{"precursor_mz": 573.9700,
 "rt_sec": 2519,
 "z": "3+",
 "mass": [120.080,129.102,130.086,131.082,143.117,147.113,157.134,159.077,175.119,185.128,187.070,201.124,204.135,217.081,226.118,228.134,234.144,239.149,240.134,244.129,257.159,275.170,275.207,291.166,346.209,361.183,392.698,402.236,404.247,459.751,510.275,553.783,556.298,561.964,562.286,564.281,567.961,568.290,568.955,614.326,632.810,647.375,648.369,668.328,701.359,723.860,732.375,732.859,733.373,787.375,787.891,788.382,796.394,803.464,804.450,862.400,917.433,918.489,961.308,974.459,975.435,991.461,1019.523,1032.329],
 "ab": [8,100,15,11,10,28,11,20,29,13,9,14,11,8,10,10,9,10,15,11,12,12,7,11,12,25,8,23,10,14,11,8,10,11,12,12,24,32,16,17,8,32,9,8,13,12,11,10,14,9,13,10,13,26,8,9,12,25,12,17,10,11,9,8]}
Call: KQQASASTDGVDKLSGK [high, 99%]
Mods: none; Elemental formula: C70H122N22O28; Theoretical neutral mass: 1718.8799 Da; Mass error: +4.8 ppm; Intensity explained: 65%; Protein: Transcriptional regulator ATRX (ATRX, P46100); Location: 911-927; Taxon: Homo sapiens; Measured neutral mass: 1718.888 Da
Peak labels:
ion	m/z
b_2-H2O^2	120.080
y_1-H2O	129.102
y_1-NH3	130.086
AS-CO internal	131.082
y_1	147.113
AS internal	159.077
LS internal	201.124
y_2	204.135
TD internal	217.081
b_2-H2O	239.149
b_2-NH3	240.134
DK internal	244.129
b_2	257.159
y_3	291.166
b_8-H2O^2	392.698
y_8^2	402.236
y_4	404.247
y_9^2	459.751
y_10^2	510.275
y_11^2	553.783
precursor-H2O^3	567.961
precursor-NH3^3	568.290
b_6	614.326
y_13^2	632.810
y_6	647.375
y_14^2	668.328
b_7	701.359
y_15-NH3^2	723.860
y_15^2	732.375
y_16-NH3^2	787.891
y_16^2	796.394
y_8	803.464
b_9	917.433
y_9	918.489
b_10	974.459
y_10	1019.523

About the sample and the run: The origin of the sample is Homo sapiens. The sample: material: glioblastoma cell line cells. Fragmentation type: HCD.